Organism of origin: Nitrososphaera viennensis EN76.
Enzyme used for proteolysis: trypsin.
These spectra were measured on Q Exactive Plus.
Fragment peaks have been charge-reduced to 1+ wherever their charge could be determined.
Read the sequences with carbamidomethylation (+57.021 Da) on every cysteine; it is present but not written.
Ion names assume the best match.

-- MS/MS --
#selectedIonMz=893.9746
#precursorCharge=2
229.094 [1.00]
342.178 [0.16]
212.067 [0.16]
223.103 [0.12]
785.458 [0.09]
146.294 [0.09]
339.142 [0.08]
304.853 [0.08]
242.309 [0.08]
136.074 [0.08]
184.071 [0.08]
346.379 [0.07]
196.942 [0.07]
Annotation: b2 = 229.094, b3 = 342.178, b2-NH3 = 212.067, immonium Y = 136.074
Suggested sequence: NNLSQAYEFILFLSK
Estimated probability: 0.60
Other possibilities: other, probability 0.40
Measured neutral mass: 1785.935 Da